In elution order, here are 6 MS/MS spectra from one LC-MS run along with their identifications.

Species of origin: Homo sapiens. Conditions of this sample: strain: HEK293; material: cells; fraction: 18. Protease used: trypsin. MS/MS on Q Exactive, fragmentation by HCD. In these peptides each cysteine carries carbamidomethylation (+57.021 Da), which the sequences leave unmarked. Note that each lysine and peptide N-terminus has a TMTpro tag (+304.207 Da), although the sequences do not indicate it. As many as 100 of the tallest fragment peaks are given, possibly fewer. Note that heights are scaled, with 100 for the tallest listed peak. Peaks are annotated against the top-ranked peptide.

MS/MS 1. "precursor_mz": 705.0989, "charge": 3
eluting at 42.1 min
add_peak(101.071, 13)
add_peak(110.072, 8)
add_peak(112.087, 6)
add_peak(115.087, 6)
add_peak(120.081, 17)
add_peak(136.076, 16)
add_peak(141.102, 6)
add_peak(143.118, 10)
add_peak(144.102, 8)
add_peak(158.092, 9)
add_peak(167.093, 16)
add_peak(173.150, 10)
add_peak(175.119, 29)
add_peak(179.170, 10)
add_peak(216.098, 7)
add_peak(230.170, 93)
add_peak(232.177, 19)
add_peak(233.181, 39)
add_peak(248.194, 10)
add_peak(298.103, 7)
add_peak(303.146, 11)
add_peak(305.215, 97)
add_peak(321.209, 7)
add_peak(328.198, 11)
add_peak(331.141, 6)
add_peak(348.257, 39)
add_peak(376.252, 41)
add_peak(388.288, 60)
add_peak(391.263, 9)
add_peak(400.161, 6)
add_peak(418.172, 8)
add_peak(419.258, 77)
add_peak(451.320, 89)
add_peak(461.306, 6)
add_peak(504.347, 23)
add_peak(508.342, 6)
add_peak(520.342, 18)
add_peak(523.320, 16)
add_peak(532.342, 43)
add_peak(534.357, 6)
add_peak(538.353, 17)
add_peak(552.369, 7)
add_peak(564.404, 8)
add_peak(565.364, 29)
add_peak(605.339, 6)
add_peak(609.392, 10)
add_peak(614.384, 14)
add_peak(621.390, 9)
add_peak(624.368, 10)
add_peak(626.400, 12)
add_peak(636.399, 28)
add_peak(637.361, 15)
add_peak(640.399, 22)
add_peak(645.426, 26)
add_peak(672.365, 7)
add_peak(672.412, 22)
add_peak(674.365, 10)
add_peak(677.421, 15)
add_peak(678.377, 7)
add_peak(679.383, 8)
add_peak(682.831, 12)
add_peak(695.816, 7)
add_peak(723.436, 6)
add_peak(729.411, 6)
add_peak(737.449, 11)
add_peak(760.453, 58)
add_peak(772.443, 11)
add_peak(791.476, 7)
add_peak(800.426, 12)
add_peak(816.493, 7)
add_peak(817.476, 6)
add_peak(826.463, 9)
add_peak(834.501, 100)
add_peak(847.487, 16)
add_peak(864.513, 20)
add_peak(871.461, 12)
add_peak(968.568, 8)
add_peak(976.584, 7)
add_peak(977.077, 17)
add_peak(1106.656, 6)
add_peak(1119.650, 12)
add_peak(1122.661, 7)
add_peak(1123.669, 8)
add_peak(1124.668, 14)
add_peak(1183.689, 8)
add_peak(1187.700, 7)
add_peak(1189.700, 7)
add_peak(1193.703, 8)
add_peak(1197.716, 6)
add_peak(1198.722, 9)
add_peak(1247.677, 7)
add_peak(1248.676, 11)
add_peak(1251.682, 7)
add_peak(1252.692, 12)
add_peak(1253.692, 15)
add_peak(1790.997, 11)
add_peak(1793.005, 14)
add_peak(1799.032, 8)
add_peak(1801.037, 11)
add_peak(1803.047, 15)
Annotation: y1 451.320; y2 565.364; y3 636.399; y4 737.449; y5 834.501; y7^2 677.421; y9^2 791.476; b1 419.258; b2 532.342; b3 645.426; b4 760.453; b5 847.487; b6^2 640.399; y5-H2O 816.493; y5-NH3 817.476; a1 391.263; a2 504.347; tag ion 305.215
Ranking:
* NILDSKPTANK (confidence 99%)
Explained intensity: 38%
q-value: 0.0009

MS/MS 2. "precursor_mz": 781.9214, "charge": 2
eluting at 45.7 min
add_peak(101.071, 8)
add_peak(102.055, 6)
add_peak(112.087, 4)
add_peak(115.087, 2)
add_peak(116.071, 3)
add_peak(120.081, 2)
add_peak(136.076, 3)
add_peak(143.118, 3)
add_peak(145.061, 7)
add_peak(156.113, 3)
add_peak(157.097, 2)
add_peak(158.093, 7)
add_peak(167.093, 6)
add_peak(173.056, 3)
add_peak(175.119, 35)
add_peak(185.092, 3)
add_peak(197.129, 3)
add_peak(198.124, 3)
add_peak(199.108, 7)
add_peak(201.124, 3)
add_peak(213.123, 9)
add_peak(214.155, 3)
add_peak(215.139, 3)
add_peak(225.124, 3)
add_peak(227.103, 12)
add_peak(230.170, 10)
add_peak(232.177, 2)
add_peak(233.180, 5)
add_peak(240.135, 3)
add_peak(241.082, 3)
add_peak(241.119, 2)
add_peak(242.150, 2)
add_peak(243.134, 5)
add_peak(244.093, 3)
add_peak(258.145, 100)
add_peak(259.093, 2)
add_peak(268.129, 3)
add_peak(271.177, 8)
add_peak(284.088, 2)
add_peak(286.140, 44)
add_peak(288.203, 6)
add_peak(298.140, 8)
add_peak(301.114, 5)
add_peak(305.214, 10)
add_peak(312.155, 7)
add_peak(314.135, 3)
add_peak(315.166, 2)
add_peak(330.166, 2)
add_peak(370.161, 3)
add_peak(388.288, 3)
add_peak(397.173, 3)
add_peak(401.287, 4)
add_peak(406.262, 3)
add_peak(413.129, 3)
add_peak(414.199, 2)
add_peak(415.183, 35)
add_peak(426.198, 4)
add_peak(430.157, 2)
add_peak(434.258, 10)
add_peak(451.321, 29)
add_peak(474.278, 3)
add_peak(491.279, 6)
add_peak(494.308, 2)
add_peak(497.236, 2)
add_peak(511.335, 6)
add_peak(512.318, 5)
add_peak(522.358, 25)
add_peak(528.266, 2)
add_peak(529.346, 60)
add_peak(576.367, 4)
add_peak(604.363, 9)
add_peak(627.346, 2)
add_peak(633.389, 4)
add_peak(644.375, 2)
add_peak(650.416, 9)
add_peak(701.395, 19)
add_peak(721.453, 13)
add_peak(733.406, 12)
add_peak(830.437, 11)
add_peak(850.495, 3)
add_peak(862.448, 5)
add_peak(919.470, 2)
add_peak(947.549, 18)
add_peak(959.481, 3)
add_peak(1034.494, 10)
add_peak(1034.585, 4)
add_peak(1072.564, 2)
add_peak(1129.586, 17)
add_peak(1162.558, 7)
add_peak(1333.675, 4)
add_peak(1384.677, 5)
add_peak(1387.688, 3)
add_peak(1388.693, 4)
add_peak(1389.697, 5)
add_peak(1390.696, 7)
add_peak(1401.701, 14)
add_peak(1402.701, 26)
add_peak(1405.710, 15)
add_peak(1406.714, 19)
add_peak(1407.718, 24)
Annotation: y1 175.119; y2 288.203; y3 401.287; y4 529.346; y5 644.375; y6 701.395; y7 830.437; y8 959.481; y9 1072.564; y10 1129.586; b1 434.258; b2 491.279; b3 604.363; b4 733.406; b5 862.448; b6 919.470; b7 1034.494; b8 1162.558; y1-NH3 158.093; y2-NH3 271.177; y4-H2O 511.335; y4-NH3 512.318; y5-NH3 627.346; a1 406.262; a3 576.367; internal GDQ 301.114; internal GDQI 414.199; internal EGDQ 430.157; immonium Q 101.071; immonium E 102.055; immonium R-NH3 112.087; tag ion 305.214
Ranking:
* EGLEEGDQILR (confidence 99%)
Explained intensity: 33%
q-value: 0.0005

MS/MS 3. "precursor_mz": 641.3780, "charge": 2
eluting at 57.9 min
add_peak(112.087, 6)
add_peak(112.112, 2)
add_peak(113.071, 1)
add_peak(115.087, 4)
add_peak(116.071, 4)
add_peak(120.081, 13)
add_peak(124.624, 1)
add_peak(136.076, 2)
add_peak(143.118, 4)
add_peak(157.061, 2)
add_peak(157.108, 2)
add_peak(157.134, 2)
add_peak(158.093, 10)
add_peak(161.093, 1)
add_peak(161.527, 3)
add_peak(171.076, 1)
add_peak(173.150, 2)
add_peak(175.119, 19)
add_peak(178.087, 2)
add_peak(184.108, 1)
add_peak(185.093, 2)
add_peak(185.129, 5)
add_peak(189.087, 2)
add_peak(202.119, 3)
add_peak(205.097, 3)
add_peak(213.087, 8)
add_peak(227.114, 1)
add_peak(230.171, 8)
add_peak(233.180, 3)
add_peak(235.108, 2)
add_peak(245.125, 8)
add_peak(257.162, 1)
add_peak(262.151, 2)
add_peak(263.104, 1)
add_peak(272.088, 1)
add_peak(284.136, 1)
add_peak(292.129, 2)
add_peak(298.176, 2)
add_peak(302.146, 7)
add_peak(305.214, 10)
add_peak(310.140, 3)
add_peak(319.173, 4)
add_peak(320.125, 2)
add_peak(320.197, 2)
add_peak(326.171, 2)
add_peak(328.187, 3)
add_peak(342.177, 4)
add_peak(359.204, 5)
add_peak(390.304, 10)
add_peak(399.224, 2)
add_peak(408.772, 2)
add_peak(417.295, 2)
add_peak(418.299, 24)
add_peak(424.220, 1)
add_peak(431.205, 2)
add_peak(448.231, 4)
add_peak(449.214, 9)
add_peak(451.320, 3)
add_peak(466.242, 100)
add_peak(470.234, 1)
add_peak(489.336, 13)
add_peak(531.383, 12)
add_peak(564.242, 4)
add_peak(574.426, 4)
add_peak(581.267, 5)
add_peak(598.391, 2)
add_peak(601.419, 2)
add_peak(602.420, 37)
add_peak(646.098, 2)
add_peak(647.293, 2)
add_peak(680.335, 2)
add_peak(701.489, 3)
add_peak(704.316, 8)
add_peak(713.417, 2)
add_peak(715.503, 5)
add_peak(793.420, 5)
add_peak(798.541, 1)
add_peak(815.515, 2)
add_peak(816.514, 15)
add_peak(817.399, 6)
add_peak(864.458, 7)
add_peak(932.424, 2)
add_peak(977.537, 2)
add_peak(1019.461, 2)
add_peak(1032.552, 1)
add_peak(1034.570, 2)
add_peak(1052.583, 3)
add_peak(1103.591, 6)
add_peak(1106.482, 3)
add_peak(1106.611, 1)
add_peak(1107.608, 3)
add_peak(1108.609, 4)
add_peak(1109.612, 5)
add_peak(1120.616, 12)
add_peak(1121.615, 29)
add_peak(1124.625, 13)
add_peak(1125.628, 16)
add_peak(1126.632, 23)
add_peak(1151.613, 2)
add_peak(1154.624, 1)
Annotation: y1 175.119; y2 262.151; y3 319.173; y4 466.242; y5 581.267; y6 680.335; y7 793.420; y8 864.458; b1 418.299; b2 489.336; b3 602.420; b4 701.489; b5 816.514; y1-H2O 157.108; y1-NH3 158.093; y2-NH3 245.125; y3-NH3 302.146; y4-H2O 448.231; y4-NH3 449.214; y5-NH3 564.242; y8-NH3^2 424.220; a1 390.304; a3 574.426; internal AL-CO 157.134; internal AL 185.129; internal FG 205.097; internal DF-CO 235.108; internal DF 263.104; internal FGS 292.129; internal DFG 320.125; internal LVD 328.187; internal ALVD 399.224; immonium R-NH3 112.087; immonium F 120.081; tag ion 305.214
Ranking:
* LALVDFGSR (confidence 99%)
Explained intensity: 57%
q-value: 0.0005

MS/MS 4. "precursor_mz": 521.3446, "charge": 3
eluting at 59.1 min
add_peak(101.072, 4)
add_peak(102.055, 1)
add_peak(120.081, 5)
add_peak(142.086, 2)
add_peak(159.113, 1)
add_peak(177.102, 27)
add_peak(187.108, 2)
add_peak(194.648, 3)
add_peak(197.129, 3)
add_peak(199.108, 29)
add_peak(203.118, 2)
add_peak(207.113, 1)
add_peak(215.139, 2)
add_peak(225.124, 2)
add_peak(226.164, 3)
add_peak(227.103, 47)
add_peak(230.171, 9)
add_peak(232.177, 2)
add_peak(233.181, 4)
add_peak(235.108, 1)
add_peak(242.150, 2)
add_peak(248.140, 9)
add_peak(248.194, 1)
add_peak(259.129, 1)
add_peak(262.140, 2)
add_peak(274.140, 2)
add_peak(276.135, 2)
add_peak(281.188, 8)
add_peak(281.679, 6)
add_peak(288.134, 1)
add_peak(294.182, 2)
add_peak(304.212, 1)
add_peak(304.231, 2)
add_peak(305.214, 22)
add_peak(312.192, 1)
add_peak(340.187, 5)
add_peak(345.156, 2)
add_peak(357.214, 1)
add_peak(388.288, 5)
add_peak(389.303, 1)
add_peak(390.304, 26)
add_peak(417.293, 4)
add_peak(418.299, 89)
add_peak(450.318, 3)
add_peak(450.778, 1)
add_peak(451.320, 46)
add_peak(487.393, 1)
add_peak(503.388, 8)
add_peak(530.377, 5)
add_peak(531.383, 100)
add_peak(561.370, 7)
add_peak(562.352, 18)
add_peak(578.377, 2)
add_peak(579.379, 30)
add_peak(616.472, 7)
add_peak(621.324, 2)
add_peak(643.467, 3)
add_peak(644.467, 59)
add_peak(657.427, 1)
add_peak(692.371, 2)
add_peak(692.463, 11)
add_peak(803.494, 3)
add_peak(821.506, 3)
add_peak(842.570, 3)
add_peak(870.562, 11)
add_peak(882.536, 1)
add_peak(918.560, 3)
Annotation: y1 451.320; y1^2 226.164; y2 579.379; y3 692.463; y4 821.506; y5 918.560; b1 418.299; b2 531.383; b3 644.467; b5 870.562; y2-H2O 561.370; y2-NH3 562.352; y2-NH3^2 281.679; y4-H2O 803.494; y5-H2O^2 450.778; a1 390.304; a2 503.388; a3 616.472; a5 842.570; internal PE-CO 199.108; internal PE 227.103; internal IQ 242.150; internal IPE 340.187; immonium Q 101.072; immonium E 102.055; tag ion 305.214
Ranking:
* IIIPEIQK (confidence 99%)
Explained intensity: 80%
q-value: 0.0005

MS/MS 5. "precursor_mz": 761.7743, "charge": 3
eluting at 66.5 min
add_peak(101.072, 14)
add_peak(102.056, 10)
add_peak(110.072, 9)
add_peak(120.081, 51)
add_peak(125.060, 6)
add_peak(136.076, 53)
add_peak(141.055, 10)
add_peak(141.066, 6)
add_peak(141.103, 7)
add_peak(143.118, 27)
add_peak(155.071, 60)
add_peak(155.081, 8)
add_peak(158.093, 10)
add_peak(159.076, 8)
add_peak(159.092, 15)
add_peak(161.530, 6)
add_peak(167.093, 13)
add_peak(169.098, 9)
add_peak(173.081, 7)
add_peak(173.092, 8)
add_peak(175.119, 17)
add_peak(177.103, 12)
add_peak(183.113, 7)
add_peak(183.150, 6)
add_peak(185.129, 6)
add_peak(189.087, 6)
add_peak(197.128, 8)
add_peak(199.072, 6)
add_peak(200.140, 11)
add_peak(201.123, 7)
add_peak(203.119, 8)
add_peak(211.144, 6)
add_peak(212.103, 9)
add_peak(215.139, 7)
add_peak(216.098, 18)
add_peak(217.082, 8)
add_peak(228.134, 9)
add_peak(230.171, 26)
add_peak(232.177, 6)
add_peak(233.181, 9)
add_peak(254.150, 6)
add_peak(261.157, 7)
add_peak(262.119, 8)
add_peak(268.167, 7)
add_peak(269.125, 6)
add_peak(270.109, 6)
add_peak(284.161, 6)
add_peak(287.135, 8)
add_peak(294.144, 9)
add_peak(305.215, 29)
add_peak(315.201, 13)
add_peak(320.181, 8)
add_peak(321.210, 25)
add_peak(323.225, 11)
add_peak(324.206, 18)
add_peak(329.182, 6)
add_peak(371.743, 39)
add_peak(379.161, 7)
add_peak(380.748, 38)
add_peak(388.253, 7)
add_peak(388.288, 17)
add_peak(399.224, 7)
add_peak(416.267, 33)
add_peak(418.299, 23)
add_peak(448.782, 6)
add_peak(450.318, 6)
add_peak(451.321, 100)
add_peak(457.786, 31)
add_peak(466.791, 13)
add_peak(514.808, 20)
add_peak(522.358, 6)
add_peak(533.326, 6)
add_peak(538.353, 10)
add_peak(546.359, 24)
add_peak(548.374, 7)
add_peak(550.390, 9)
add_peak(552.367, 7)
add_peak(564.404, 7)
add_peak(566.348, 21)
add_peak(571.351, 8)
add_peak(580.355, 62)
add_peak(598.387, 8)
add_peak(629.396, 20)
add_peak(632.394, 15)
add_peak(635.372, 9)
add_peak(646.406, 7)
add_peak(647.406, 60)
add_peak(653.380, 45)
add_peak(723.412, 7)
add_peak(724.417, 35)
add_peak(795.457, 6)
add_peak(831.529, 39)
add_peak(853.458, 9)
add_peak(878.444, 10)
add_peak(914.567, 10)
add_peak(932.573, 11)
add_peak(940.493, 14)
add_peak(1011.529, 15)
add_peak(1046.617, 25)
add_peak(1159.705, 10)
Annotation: y1 451.321; y2 566.348; y3 653.380; y4 724.417; y5 853.458; y6 940.493; y7 1011.529; b1 418.299; b2 546.359; b3 647.406; b5 831.529; b6 932.573; b7 1046.617; b8 1159.705; y3-H2O 635.372; b3-H2O 629.396; b6-H2O 914.567; internal ATN-H2O 269.125; internal ATN 287.135; internal TNL 329.182; immonium Q 101.072; immonium E 102.056; tag ion 305.215
Ranking:
* LQTLATNLLASEASDK (confidence 99%)
Explained intensity: 34%
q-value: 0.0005

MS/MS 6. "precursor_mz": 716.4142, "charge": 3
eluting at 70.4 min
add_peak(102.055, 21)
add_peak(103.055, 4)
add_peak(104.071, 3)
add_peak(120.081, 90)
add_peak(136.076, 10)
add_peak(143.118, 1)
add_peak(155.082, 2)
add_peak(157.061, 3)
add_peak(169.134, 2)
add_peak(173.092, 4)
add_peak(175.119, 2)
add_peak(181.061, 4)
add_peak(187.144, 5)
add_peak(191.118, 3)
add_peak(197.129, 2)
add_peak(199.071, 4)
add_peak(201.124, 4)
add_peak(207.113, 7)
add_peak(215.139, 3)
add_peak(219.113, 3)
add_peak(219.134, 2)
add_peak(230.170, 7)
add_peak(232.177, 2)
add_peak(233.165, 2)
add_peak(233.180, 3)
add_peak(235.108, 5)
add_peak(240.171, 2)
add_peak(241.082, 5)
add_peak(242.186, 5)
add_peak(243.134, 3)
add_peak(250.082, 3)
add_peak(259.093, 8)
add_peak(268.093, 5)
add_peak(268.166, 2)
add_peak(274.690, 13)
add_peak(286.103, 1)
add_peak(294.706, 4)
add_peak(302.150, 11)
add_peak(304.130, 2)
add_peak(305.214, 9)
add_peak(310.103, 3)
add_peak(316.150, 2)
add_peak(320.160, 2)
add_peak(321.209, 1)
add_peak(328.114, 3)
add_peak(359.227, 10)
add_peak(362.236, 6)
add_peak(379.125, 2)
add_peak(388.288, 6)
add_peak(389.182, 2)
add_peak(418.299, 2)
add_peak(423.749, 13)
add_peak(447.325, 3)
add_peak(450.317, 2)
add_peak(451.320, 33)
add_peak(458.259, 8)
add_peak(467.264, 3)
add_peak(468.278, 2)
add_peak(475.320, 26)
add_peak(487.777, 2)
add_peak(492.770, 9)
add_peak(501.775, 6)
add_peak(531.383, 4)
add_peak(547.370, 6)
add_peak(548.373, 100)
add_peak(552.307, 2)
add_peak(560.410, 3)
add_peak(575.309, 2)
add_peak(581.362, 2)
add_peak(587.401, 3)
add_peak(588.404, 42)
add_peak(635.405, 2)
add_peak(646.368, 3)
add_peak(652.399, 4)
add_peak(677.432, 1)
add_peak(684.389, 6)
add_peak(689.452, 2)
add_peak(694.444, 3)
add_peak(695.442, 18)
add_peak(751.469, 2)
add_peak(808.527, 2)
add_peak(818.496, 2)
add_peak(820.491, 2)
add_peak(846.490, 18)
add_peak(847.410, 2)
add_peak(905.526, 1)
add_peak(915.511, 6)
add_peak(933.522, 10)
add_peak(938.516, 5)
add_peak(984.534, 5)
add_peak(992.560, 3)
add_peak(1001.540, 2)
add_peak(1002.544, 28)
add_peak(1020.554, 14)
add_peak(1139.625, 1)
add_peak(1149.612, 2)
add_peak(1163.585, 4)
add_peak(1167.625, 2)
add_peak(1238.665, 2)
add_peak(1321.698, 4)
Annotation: y1 451.320; y2 548.373; y2^2 274.690; y3 695.442; y4 808.527; b1 362.236; b2 475.320; b3 588.404; b5 846.490; b6 933.522; b7 1020.554; b8 1167.625; b9 1238.665; y3-H2O 677.432; b6-H2O 915.511; b7-H2O 1002.544; b8-H2O 1149.612; b10-H2O 1321.698; a2 447.325; a3 560.410; a5 818.496; a6 905.526; a7 992.560; a8 1139.625; internal AT-H2O 155.082; internal AT 173.092; internal TL-CO 187.144; internal FA-CO 191.118; internal TL-H2O 197.129; internal SF-CO 207.113; internal TL 215.139; internal FA 219.113; internal SF 235.108; internal EE-H2O 241.082; internal LE 243.134; internal EE 259.093; internal FAT-H2O 302.150; internal FAT 320.160; immonium E 102.055; immonium F 120.081; tag ion 305.214
Ranking:
* GLLEESSFATLFPK (confidence 99%)
Explained intensity: 71%
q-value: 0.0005